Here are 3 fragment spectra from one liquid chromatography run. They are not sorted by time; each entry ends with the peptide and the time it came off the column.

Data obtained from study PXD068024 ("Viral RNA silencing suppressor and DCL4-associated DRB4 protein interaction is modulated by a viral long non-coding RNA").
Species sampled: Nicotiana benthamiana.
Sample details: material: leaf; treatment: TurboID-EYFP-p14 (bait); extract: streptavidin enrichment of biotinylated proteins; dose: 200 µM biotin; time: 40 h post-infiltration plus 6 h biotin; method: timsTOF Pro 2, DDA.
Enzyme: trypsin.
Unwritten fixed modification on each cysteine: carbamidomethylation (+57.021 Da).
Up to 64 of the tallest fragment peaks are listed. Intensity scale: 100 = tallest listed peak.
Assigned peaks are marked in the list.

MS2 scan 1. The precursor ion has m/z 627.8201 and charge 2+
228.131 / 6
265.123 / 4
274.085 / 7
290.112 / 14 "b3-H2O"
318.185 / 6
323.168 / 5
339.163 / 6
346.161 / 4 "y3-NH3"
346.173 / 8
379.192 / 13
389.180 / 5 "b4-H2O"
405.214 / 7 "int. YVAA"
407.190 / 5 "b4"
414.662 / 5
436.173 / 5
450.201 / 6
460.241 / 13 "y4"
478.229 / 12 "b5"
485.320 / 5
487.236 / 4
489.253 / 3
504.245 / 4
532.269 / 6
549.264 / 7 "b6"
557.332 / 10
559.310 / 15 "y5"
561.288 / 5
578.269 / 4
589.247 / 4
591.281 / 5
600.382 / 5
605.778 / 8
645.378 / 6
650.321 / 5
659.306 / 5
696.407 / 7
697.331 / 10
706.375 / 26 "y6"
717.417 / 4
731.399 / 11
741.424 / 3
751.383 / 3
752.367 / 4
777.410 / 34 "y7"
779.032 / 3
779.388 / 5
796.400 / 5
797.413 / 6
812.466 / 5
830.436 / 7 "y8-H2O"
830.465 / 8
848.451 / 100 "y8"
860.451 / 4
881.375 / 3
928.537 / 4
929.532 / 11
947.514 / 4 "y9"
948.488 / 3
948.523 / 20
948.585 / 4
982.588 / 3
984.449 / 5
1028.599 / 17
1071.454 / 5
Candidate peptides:
1) GSYVAAFVPESK, 99%
Eluted at 25.0 min

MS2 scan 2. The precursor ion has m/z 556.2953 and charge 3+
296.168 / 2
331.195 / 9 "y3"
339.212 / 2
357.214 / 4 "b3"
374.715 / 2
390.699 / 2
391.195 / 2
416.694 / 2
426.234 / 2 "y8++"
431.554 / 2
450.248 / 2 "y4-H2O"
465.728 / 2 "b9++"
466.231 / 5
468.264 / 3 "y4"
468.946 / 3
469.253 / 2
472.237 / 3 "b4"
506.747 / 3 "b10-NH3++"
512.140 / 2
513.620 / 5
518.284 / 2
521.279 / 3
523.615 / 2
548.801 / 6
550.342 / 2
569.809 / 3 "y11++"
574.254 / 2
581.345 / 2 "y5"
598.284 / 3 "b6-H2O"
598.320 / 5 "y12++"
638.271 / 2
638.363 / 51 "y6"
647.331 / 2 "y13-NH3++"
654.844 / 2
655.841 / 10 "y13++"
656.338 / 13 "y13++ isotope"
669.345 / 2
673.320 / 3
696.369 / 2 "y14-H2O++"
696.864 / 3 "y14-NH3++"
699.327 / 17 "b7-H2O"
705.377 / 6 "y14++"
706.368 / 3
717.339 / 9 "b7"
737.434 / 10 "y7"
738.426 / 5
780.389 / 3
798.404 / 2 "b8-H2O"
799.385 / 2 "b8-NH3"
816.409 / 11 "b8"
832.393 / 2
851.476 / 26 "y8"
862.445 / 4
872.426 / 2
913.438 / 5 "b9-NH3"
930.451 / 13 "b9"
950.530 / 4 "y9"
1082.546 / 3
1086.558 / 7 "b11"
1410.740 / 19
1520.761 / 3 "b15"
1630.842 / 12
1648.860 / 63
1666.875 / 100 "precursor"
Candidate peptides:
1) EKVN(deam)GSTVNVGIHPSK, 99%
Eluted at 11.1 min

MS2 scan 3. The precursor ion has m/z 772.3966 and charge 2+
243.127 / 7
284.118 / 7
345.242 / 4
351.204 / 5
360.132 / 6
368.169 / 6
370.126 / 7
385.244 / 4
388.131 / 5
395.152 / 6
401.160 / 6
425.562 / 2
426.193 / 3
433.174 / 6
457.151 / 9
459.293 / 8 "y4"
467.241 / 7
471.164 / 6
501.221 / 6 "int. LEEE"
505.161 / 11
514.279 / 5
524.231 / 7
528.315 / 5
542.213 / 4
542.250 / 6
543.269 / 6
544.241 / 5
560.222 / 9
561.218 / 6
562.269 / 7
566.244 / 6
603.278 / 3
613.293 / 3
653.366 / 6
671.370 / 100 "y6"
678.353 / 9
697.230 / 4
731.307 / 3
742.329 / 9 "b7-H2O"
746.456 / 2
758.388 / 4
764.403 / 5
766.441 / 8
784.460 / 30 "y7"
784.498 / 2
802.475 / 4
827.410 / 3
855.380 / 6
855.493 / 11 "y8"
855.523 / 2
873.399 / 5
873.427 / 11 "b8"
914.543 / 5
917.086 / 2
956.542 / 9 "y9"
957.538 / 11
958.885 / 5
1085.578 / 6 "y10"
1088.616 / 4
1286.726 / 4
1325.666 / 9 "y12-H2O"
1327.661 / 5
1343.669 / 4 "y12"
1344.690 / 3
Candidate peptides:
1) SLEEETALPN(deam)NVVK, 95%
Eluted at 20.9 min